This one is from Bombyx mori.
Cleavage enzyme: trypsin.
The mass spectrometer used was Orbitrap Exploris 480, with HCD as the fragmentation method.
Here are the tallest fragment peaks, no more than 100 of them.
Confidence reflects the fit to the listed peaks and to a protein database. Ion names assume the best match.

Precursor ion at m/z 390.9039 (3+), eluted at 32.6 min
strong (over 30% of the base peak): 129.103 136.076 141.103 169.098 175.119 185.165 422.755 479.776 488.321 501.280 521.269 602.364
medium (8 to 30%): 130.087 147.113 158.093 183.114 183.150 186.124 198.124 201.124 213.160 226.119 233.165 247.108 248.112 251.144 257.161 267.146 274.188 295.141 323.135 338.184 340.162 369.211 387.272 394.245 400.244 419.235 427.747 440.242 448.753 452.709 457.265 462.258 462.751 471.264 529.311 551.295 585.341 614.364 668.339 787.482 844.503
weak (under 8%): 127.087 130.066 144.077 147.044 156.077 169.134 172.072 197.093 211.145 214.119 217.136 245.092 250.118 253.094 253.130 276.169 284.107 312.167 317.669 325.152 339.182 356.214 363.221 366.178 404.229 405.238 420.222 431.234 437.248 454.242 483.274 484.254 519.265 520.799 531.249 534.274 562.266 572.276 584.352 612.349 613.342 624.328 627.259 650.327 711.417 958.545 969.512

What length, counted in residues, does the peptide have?
It has 10 residues.

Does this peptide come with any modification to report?
Yes, the peptide carries carbamidomethylation on K5.

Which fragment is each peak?
185.165 [a_2], 602.364 [y_5], 175.119 [y_1], 479.776 [y_8^2], 488.321 [y_4], 422.755 [y_7^2], 274.188 [y_2], 471.264 [y_8-NH3^2], 844.503 [y_7], 387.272 [y_3], 394.245 [y_6^2], 213.160 [b_2], 585.341 [y_5-NH3], 529.311 [y_9^2], 787.482 [y_6], 158.093 [y_1-NH3], 257.161 [y_2-NH3], 520.799 [y_9-NH3^2], 584.352 [y_5-H2O], 958.545 [y_8], 276.169 [b_5-H2O^2]

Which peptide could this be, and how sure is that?
1. LVNGK(+57.02)NTIVR [0.90]